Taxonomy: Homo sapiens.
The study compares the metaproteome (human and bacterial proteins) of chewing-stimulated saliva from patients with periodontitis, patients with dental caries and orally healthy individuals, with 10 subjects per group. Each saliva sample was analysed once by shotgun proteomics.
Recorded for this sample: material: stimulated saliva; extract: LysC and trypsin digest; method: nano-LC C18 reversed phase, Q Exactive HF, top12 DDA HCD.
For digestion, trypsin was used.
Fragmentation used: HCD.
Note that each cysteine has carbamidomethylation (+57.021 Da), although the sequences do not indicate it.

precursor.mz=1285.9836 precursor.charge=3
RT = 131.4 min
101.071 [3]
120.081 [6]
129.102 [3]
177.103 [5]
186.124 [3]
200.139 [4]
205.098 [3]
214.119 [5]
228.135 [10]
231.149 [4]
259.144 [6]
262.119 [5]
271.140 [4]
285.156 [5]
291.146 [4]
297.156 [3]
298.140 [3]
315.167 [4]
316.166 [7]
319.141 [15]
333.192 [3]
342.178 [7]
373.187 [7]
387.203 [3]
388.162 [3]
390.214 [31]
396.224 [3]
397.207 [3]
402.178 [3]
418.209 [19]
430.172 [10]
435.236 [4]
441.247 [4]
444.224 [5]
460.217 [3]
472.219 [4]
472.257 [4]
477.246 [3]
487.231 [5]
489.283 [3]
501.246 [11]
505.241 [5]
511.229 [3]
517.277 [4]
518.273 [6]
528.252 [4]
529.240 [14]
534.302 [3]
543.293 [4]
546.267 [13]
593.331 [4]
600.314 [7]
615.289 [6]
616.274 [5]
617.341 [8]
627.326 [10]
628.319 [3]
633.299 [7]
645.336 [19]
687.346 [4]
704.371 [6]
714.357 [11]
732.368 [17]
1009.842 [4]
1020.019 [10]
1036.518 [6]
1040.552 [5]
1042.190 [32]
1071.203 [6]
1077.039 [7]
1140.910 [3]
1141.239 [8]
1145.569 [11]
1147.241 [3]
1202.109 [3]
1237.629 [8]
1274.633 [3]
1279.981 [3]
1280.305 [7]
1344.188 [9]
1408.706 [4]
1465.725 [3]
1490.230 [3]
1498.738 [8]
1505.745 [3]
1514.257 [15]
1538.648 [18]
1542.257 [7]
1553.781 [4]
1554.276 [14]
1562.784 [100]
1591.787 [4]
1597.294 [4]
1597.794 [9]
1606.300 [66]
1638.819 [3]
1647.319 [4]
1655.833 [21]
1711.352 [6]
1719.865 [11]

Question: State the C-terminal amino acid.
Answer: K, lysine.

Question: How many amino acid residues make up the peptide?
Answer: 33 residues long.

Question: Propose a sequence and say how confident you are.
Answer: GFGGVQVSPPNENVAIHNPFRPWWERYQPVSYK [firm]

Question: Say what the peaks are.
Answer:
397.207: y3
593.331: y5
1040.552: y8
1638.819: y12
1020.019: y15²⁺
1077.039: y16²⁺
1145.569: y17²⁺
1202.109: y18²⁺
1237.629: y19²⁺
1465.725: y23²⁺
1514.257: y24²⁺
1562.784: y25²⁺
1606.300: y26²⁺
1655.833: y27²⁺
1719.865: y28²⁺
205.098: b2
262.119: b3
319.141: b4
418.209: b5
546.267: b6
645.336: b7
732.368: b8
129.102: y1-H2O
1505.745: y24-NH3²⁺
1553.781: y25-H2O²⁺
1554.276: y25-NH3²⁺
1597.294: y26-H2O²⁺
1597.794: y26-NH3²⁺
1647.319: y27-NH3²⁺
1711.352: y28-NH3²⁺
528.252: b6-H2O
529.240: b6-NH3
627.326: b7-H2O
714.357: b8-H2O
177.103: a2
291.146: a4
390.214: a5
518.273: a6
617.341: a7
704.371: a8
1279.981: p-H2O³⁺
1280.305: p-NH3³⁺
186.124: internal-NV-CO
200.139: internal-VQ-CO
214.119: internal-NV
228.135: internal-VQ
285.156: internal-GVQ
297.156: internal-QVS-H2O
315.167: internal-QVS
342.178: internal-GGVQ
101.071: imm. Q
120.081: imm. F

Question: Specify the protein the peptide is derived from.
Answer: Alpha-amylase 1A (AMY1A, P0DUB6), residues 51 to 83; number of other genes with the same peptide: 3.